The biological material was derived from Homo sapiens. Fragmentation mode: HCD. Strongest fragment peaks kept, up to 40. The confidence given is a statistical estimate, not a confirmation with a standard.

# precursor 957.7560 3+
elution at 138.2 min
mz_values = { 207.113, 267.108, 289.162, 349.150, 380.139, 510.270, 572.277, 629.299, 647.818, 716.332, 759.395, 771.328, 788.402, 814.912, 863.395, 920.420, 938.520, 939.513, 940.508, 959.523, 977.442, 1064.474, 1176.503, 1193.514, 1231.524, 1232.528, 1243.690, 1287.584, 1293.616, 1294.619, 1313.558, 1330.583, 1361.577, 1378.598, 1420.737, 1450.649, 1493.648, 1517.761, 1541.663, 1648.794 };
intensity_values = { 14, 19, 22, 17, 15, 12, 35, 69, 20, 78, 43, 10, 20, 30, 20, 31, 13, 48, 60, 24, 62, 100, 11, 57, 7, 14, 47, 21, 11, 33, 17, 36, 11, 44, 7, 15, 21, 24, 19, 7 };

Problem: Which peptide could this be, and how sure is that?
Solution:
* SFRQ(+0.98)DHPSSMGVYGQESGGFSGPGENR 85%
* SFR(+0.98)QDHPSSMGVYGQESGGFSGPGENR 10%

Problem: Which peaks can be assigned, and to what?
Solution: 207.113: a2, 289.162: y2, 349.150: internal YGQ, 572.277: y5, 629.299: y6, 716.332: y7, 771.328: y15^2, 863.395: y8, 920.420: y9, 977.442: y10, 1064.474: y11, 1176.503: y23^2, 1193.514: y12, 1231.524: b11, 1313.558: b12-NH3, 1330.583: b12, 1361.577: y14-NH3, 1378.598: y14, 1493.648: b13, 1541.663: y15

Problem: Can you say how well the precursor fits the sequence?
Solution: Calc. m/z 957.7511, error +5.1 ppm.